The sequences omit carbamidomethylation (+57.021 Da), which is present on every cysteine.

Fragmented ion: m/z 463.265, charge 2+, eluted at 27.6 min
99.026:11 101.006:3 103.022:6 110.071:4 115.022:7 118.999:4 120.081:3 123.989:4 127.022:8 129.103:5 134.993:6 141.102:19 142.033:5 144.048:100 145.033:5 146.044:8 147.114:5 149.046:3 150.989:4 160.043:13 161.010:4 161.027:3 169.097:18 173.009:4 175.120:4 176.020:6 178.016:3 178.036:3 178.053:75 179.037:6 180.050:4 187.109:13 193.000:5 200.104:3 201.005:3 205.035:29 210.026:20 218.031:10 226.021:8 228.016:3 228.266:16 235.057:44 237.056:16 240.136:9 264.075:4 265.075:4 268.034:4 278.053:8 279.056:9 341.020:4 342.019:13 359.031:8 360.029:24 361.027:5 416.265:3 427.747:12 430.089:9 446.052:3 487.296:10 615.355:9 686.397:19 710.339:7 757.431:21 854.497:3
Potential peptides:
  APAAQAGALR	0.99
Elemental formula: C39H68N14O12 | Monoisotopic mass: 924.5141 Da | Explained intensity: 18% | Backbone bonds with an ion: 7 of 9 | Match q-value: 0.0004 | Neutral mass: 924.515 Da | Residues whose order the peaks leave open: G7-L9
Peak annotations:
99.026 11 ?
101.006 3 ?
103.022 6 ?
110.071 4 ?
115.022 7 ?
118.999 4 ?
120.081 3 ?
123.989 4 ?
127.022 8 ?
129.103 5 ?
134.993 6 ?
141.102 19 a_2
142.033 5 ?
144.048 100 ?
145.033 5 ?
146.044 8 ?
147.114 5 ?
149.046 3 ?
150.989 4 ?
160.043 13 ?
161.010 4 ?
161.027 3 ?
169.097 18 b_2
173.009 4 ?
175.120 4 y_1
176.020 6 ?
178.016 3 ?
178.036 3 ?
178.053 75 ?
179.037 6 ?
180.050 4 ?
187.109 13 ?
193.000 5 ?
200.104 3 ?
201.005 3 ?
205.035 29 ?
210.026 20 ?
218.031 10 ?
226.021 8 ?
228.016 3 ?
228.266 16 ?
235.057 44 ?
237.056 16 ?
240.136 9 b_3
264.075 4 ?
265.075 4 ?
268.034 4 ?
278.053 8 ?
279.056 9 ?
341.020 4 ?
342.019 13 ?
359.031 8 ?
360.029 24 ?
361.027 5 ?
416.265 3 y_4
427.747 12 y_9++
430.089 9 ?
446.052 3 ?
487.296 10 y_5
615.355 9 y_6
686.397 19 y_7
710.339 7 ?
757.431 21 y_8
854.497 3 y_9

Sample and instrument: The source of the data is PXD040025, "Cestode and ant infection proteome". Sampled organism(s): Temnothorax nylanderi. The proteins underwent trypsin digestion. The fragmentation method was HCD, and the measurements were made on Q Exactive HF.